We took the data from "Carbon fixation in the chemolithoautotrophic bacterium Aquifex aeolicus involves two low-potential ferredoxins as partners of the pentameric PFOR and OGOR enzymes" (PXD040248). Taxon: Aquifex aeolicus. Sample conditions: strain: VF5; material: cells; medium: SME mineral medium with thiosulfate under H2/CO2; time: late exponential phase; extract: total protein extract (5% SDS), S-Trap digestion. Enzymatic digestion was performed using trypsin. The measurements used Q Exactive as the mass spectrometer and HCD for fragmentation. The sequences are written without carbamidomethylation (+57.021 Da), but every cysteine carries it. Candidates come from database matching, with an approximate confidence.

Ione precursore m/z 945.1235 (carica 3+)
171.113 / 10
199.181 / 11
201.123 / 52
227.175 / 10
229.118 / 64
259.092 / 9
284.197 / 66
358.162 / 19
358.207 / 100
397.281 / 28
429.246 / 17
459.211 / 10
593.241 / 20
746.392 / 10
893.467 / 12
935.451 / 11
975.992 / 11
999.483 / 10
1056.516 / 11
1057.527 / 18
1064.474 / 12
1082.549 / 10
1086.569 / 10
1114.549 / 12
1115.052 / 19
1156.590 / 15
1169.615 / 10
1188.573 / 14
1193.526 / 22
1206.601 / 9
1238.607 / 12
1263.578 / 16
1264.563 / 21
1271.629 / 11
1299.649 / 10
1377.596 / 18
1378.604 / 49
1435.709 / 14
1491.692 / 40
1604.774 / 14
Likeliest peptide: VEETFNYM[Oxidation]GVVLHELYFGM[Oxidation]LAPGGK
Conf.: near certain
Modifications: oxidation on M8 and oxidation on M19; Molecular formula: C130H193N29O38S2; Monoisotopic mass: 2832.3503 Da; Error: -0.6 ppm; Matched intensity: 52%; Bonds covered: 13 of 24; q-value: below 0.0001; Protein: Superoxide dismutase [Fe] (sodB, O67470); Residues: 70-94; Species: Aquifex aeolicus; Measured neutral mass: 2832.349 Da
Annotated peaks: 358.207 -> y(4) | 229.118 -> b(2) | 201.123 -> a(2) | 1115.052 -> y(20)++ isotope | 358.162 -> b(3) | 1057.527 -> y(19)++ | 429.246 -> y(5) | 1435.709 -> y(13) | 893.467 -> y(9) | 1114.549 -> y(20)++ | 1064.474 -> b(18)-NH3++ | 1238.607 -> y(22)++ | 1056.516 -> y(10) | 975.992 -> y(18)++ | 1082.549 -> y(20)-CH4SO++ | 1169.615 -> y(11) | 459.211 -> b(4) | 746.392 -> y(8) | 1206.601 -> y(22)-CH4SO++ | 259.092 -> internal-EE